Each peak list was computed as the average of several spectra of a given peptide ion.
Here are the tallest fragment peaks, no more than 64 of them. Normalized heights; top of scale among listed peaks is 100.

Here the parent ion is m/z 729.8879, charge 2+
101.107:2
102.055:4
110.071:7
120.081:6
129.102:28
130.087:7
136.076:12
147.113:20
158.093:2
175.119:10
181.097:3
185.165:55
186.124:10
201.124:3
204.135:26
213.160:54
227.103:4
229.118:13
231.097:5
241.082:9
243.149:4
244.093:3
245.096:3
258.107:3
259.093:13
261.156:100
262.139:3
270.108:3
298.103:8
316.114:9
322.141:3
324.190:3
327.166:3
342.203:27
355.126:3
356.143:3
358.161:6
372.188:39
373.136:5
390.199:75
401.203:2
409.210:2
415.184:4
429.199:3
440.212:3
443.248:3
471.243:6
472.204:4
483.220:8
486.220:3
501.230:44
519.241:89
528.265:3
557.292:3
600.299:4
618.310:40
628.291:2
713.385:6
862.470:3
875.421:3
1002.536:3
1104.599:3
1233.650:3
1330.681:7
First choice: (+56.03)-ASEISALIVEEGGK
Posterior probability: 99%
Intensity explained: 85%; Protein's organism: Escherichia coli; Order not shown by the fragments: A1-I8
Assignments: 101.11 imm K; 102.06 imm E; 129.10 y(1)-H2O; 130.09 y(1)-NH3; 147.11 y(1); 185.17 internal IV-CO; 186.12 y(2)-H2O; 201.12 internal IS; 204.14 y(2); 213.16 internal IV; 229.12 internal VE; 231.10 internal EE-CO; 241.08 internal EE-H2O; 243.15 y(3)-H2O; 244.09 internal EGG; 259.09 internal EE; 261.16 y(3); 298.10 internal EEG-H2O; 316.11 internal EEG; 324.19 internal IVE-H2O; 342.20 internal IVE; 358.16 internal VEE; 372.19 y(4)-H2O; 373.14 internal EEGG; 390.20 y(4); 401.20 internal EISA; 415.18 internal VEEG; 471.24 internal IVEE; 501.23 y(5)-H2O; 519.24 y(5); 600.30 y(6)-H2O; 618.31 y(6); 713.39 y(7)-H2O

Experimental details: Sample: Escherichia coli. MS/MS fragmentation: HCD.